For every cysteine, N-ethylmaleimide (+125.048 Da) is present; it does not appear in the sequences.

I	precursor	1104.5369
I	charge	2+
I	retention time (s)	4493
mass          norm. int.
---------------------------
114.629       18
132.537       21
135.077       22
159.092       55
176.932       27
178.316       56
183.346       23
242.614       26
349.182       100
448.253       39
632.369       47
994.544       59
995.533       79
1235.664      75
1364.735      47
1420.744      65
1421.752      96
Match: AAWEDSQGGAQIFSQALVSSR
Estimated confidence: highly likely, 90%
Alternative assignments: n/a
Modifications: none; Elemental formula: C95H146N28O33; Theoretical neutral mass: 2207.0607 Da; Bonds covered: 6 of 20; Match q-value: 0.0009; Order not fixed by the main ion series: A1-Q7, G8-A10, Q11-I12, F13-Q15, A16-L17, S19-R21
Ions assigned:
ion	m/z
Imm-W	159.092
y3	349.182
y4	448.253
y6	632.369
y9	994.544
y11	1235.664
y14	1420.744
y14 isotope	1421.752

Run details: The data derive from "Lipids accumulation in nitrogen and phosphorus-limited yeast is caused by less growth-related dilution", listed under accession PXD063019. Species listed for the study: Yarrowia lipolytica and Rhodotorula toruloides. Conditions of this sample: strain: IFO0880; material: cells; method: label-free data-dependent acquisition, Orbitrap Fusion Lumos. The sample was digested using trypsin. The peptide ions were fragmented by HCD.